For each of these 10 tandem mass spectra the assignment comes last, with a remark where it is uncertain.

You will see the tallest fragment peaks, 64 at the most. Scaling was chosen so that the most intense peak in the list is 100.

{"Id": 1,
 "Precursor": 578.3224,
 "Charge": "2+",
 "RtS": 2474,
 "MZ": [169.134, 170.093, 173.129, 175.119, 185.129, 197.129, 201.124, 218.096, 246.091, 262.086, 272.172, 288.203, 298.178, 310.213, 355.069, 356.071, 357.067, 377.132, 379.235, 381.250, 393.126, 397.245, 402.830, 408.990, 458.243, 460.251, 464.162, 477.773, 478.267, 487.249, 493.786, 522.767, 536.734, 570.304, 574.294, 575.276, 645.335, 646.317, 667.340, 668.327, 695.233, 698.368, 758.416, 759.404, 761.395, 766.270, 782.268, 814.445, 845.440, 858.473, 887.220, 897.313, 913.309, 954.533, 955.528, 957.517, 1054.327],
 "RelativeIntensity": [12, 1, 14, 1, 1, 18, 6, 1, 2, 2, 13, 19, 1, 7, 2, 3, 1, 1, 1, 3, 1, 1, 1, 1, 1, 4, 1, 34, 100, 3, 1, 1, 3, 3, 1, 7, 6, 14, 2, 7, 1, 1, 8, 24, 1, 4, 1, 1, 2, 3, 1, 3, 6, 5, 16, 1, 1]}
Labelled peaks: 169.134 int PV-CO, 173.129 a2, 175.119 y1, 185.129 int IA, 197.129 int PV, 201.124 b2, 288.203 y2, 298.178 b3, 310.213 int IPV, 379.235 b4-H2O, 381.250 int PVIA, 397.245 b4, 460.251 y4, 478.267 y9^2+, 575.276 y5, 646.317 y6, 759.404 y7, 858.473 y8, 955.528 y9
Candidate peptides: {"SIPVIAN[+0.9840]GDIR": 0.99}
Bonds covered: 8 of 10; Precursor neutral mass: 1154.630 Da

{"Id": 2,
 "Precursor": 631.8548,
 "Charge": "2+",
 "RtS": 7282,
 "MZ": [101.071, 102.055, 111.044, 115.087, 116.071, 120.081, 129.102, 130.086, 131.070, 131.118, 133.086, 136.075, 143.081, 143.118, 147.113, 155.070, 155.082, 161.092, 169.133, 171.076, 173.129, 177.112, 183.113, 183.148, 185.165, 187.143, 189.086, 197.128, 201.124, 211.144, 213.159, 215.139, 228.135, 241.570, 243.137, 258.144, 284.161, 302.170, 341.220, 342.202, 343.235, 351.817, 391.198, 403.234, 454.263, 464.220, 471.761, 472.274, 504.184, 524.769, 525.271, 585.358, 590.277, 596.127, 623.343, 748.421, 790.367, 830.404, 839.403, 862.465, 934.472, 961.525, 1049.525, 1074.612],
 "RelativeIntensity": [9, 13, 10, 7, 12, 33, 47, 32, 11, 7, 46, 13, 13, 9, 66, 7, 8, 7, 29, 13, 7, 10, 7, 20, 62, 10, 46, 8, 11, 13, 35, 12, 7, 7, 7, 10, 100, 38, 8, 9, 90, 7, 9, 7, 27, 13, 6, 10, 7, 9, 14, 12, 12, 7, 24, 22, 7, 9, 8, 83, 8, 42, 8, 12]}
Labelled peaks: 102.055 imm(E), 129.102 y1-H2O, 130.086 y1-NH3, 136.075 imm(Y), 147.113 y1, 161.092 a2, 169.133 int PV-CO, 171.076 b2-H2O, 185.165 int LV-CO, 187.143 int TL-CO, 189.086 b2, 197.128 int PV, 213.159 int LV, 215.139 int TL, 284.161 b3-H2O, 302.170 b3, 343.235 y3, 391.198 int NYI, 454.263 y4-H2O, 472.274 y4, 585.358 y5, 623.343 parent-NH3^2+, 748.421 y6, 862.465 y7, 961.525 y8, 1074.612 y9
Candidate peptides: {"STLVNYIEPVK": 0.99}
Bonds covered: 8 of 10; Precursor neutral mass: 1261.695 Da

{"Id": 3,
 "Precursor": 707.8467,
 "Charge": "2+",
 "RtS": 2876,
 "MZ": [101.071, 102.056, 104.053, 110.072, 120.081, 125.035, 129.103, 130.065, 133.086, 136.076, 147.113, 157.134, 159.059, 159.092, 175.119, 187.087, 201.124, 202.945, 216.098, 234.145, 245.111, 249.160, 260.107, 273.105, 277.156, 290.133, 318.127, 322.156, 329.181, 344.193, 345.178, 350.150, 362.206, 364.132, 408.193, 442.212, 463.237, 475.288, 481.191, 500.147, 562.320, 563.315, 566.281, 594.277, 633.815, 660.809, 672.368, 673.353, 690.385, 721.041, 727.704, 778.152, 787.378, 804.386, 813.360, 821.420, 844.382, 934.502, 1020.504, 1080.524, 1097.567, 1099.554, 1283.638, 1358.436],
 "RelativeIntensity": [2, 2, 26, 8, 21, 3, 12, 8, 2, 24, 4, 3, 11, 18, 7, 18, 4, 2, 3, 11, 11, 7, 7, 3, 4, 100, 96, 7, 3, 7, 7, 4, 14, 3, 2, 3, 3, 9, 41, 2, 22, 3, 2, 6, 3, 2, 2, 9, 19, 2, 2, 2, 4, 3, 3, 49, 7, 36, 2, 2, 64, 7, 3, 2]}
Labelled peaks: 101.071 imm(Q), 104.053 imm(M), 129.103 y1-H2O, 136.076 imm(Y), 147.113 y1, 159.092 imm(W), 201.124 int SI, 216.098 int QS, 234.145 y2, 249.160 int YI-CO, 260.107 int MQ, 277.156 int YI, 290.133 a2, 318.127 b2, 322.156 int WY-CO, 329.181 int QSI, 344.193 y3-H2O, 345.178 y3-NH3, 350.150 int WY, 362.206 y3, 408.193 int YIM, 463.237 int WYI, 475.288 y4, 481.191 b3, 562.320 y5, 566.281 a4, 594.277 b4, 633.815 y10-NH3^2+, 672.368 y6-H2O, 673.353 y6-NH3, 690.385 y6, 804.386 y7-NH3, 821.420 y7, 934.502 y8, 1097.567 y9, 1283.638 y10
Candidate peptides: {"MWYIMQSIQSK": 0.99}
Bonds covered: 10 of 10; Precursor neutral mass: 1413.679 Da

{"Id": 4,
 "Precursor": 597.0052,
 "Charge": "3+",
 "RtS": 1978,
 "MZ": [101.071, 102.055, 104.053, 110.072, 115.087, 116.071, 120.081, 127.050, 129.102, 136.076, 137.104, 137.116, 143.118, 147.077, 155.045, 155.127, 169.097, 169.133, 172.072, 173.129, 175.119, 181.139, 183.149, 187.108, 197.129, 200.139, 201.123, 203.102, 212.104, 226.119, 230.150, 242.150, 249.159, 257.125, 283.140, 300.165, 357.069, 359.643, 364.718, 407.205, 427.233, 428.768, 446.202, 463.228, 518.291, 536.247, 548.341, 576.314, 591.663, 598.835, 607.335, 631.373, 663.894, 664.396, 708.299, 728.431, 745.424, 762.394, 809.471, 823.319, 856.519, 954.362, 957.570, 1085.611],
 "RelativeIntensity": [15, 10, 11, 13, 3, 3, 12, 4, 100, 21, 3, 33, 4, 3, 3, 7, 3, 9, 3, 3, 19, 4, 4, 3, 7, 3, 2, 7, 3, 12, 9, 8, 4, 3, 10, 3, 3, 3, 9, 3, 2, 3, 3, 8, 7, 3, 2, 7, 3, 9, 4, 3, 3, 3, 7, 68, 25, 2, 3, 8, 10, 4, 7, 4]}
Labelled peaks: 101.071 imm(Q), 102.055 imm(E), 136.076 imm(Y), 155.045 b2-NH3, 172.072 b2, 175.119 y1, 283.140 b3-NH3, 300.165 b3, 364.718 y6^2+, 428.768 y7^2+, 446.202 b4-NH3, 463.228 b4, 518.291 y4, 576.314 b5, 598.835 y10-NH3^2+, 631.373 y5, 663.894 y11^2+, 664.396 y11^2+ 13C, 728.431 y6, 745.424 y12^2+, 809.471 y13^2+, 856.519 y7, 957.570 y8, 1085.611 y9
Candidate peptides: {"GNKYIQQTKPLTLER": 0.99}
Bonds covered: 11 of 14; Precursor neutral mass: 1787.994 Da

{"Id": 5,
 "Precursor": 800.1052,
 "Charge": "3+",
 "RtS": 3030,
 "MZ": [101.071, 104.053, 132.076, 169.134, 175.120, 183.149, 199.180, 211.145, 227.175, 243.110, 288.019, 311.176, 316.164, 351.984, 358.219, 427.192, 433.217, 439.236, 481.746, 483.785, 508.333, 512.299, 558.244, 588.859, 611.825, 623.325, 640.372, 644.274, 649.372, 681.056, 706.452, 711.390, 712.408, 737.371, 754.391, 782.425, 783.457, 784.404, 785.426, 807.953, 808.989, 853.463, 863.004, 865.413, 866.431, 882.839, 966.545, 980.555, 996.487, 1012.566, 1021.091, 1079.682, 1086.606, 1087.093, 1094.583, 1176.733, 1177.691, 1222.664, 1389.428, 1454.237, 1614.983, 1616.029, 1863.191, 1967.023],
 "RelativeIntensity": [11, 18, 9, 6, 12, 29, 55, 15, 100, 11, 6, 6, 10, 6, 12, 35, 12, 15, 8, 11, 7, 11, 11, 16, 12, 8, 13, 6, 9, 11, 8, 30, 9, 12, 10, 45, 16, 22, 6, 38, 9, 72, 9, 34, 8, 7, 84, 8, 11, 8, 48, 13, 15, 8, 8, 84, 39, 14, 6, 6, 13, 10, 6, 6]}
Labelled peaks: 101.071 imm(Q), 104.053 imm(M), 175.120 y1, 183.149 int PI-CO, 199.180 a2, 211.145 int PI, 227.175 b2, 243.110 int NQ, 358.219 b3, 427.192 int PSNQ, 483.785 y9^2+, 512.299 y4, 623.325 y5-NH3, 649.372 int PVNQPI, 711.390 y6, 782.425 y7, 784.404 b7, 807.953 y15^2+, 853.463 y8, 966.545 y9, 1094.583 b10
Candidate peptides: {"LLMPSNQPVNQPILAAAQSLHR": 0.90}
Bonds covered: 10 of 21; Precursor neutral mass: 2397.294 Da

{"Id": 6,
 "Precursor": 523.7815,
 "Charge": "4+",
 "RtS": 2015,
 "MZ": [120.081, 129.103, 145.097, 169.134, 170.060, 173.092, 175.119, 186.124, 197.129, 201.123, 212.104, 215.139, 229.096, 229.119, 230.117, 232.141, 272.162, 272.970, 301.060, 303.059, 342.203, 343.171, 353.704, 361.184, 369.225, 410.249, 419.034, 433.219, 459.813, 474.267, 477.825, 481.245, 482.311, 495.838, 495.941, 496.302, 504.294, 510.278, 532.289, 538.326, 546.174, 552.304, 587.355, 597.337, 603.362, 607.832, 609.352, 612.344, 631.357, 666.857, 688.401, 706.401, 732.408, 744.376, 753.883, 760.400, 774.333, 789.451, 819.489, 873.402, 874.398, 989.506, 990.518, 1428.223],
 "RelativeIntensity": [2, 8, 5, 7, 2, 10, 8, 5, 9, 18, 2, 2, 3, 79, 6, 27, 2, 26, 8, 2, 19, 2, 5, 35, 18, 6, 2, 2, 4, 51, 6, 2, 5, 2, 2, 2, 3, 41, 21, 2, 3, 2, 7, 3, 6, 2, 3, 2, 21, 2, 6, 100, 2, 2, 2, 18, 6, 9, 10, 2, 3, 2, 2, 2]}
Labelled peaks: 120.081 imm(F), 175.119 y1, 232.141 y2, 343.171 y3-H2O, 361.184 y3, 433.219 b3, 474.267 y4, 504.294 a4, 532.289 b4, 552.304 y10^2+, 587.355 y5, 603.362 a5, 631.357 b5, 666.857 y12^2+, 688.401 y6, 732.408 a6, 744.376 b13-H2O^2+, 760.400 b6, 789.451 y7, 989.506 b8, 990.518 b8 13C
Candidate peptides: {"FREVVETQEGKTTIIEGR": 0.99}
Bonds covered: 12 of 17; Precursor neutral mass: 2091.097 Da

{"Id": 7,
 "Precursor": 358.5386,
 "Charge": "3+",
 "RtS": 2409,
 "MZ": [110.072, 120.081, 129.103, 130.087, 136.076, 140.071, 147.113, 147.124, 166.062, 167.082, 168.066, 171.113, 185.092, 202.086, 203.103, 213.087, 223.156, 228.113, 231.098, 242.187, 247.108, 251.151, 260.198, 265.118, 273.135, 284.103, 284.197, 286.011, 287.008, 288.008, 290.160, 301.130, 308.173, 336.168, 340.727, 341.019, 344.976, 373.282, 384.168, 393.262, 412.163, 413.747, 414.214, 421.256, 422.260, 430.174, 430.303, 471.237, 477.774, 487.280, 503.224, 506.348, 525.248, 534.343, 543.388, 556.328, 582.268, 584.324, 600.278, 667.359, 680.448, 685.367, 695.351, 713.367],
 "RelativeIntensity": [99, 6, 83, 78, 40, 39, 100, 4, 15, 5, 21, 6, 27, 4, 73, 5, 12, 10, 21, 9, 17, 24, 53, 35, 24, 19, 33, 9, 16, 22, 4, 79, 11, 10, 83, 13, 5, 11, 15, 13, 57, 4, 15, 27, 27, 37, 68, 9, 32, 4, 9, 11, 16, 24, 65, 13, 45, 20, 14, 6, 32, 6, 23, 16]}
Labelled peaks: 110.072 imm(H), 129.103 y1-H2O, 130.087 y1-NH3, 136.076 imm(Y), 147.113 y1, 171.113 int LG, 203.103 a2, 213.087 b2-H2O, 223.156 int HL-CO, 231.098 b2, 242.187 y2-H2O, 251.151 int HL, 260.198 y2, 273.135 int YH-CO, 284.197 int LGL, 301.130 int YH, 308.173 int HLG, 340.727 y6^2+, 373.282 y3, 412.163 int EYH-H2O, 413.747 y7-NH3^2+, 414.214 int YHL, 421.256 int HLGL, 422.260 y7^2+, 430.174 int EYH, 430.303 y4, 471.237 int YHLG, 477.774 y8-H2O^2+, 543.388 y5, 680.448 y6
Candidate peptides: {"TEYHLGLLK": 0.99}
Bonds covered: 7 of 8; Precursor neutral mass: 1072.594 Da

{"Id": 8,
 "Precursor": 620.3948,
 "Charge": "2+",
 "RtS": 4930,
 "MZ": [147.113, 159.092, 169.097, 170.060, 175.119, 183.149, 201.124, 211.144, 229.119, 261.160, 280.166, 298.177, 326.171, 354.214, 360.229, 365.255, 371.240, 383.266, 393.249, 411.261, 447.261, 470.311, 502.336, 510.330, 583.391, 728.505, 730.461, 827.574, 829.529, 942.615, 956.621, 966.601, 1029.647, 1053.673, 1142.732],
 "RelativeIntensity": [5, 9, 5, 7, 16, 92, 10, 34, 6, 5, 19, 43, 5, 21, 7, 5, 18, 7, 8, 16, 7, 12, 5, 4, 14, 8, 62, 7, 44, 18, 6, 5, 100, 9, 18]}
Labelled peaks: 175.119 y1, 183.149 a2, 201.124 int IS, 211.144 b2, 261.160 int FL, 280.166 b3-H2O, 298.177 b3, 354.214 y3-NH3, 360.229 int LVF, 371.240 y3, 383.266 a4, 393.249 b4-H2O, 411.261 b4, 447.261 int SLVF, 470.311 y4, 510.330 b5, 583.391 y5, 730.461 y6, 829.529 y7, 942.615 y8, 966.601 b9, 1029.647 y9, 1142.732 y10
Candidate peptides: {"PISLVFLVPVR": 0.99}
Bonds covered: 10 of 10; Precursor neutral mass: 1238.775 Da

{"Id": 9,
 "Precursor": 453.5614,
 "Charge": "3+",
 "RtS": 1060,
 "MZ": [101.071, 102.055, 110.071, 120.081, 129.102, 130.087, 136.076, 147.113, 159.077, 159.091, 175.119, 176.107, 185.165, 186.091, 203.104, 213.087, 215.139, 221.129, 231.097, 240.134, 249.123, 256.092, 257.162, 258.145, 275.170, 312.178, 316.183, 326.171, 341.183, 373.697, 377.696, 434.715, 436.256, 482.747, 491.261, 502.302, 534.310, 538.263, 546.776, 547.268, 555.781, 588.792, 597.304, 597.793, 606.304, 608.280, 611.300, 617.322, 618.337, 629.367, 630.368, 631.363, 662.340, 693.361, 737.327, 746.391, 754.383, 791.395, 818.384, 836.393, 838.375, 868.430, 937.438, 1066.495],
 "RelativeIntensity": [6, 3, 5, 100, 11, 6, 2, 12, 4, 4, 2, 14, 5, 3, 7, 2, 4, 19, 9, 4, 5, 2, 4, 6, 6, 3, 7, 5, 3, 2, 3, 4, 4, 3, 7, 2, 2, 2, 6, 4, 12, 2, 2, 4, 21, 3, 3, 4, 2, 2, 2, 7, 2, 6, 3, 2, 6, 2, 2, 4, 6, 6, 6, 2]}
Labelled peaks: 101.071 imm(Q), 102.055 imm(E), 110.071 imm(H), 120.081 imm(F), 129.102 y1-H2O, 130.087 y1-NH3, 147.113 y1, 203.104 int TE-CO, 213.087 int TE-H2O, 221.129 a2, 231.097 int TE, 249.123 b2, 257.162 y2-H2O, 258.145 y2-NH3, 275.170 y2, 377.696 y6^2+, 434.715 y7^2+, 482.747 y8-NH3^2+, 491.261 y8^2+, 502.302 y4, 546.776 y9-H2O^2+, 547.268 y9-NH3^2+, 555.781 y9^2+, 597.304 y10-H2O^2+, 597.793 y10-NH3^2+, 606.304 y10^2+, 617.322 y5, 754.383 y6, 868.430 y7, 1066.495 b9-H2O
Candidate peptides: {"FTELNHDQVQK": 0.99}
Bonds covered: 9 of 10; Precursor neutral mass: 1357.662 Da

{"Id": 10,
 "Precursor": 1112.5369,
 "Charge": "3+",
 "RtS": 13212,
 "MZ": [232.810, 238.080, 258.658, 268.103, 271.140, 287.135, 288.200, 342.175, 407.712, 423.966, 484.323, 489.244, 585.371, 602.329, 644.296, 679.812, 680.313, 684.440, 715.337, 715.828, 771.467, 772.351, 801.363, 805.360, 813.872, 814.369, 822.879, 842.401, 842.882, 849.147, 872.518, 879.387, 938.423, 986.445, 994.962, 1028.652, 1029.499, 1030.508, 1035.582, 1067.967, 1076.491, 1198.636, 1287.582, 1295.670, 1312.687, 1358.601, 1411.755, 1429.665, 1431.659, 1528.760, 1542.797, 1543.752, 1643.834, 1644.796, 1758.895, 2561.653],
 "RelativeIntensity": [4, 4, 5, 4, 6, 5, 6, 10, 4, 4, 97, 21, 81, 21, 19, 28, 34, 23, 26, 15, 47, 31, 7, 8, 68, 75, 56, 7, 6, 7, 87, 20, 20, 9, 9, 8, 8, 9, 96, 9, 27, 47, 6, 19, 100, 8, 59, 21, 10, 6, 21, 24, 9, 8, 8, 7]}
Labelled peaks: 288.200 y2, 407.712 b7-NH3^2+, 484.323 y4, 585.371 y5, 684.440 y6, 771.467 y7, 872.518 y8, 1035.582 y9, 1198.636 y10, 1295.670 y11-NH3, 1312.687 y11, 1411.755 y12, 1542.797 y13, 1643.834 y14
Candidate peptides: {"KNQAFIEMNTEEAAN[+0.9840]TMVNYYTSVTPVLR": 0.25, "KN[+0.9840]QAFIEMNTEEAANTMVNYYTSVTPVLR": 0.20, "KNQAFIEMN[+0.9840]TEEAANTMVNYYTSVTPVLR": 0.15, "KNQ[+0.9840]AFIEMNTEEAANTMVNYYTSVTPVLR": 0.10}
Precursor neutral mass: 3334.589 Da

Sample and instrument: Sample: Homo sapiens. Ion dissociation was performed by HCD.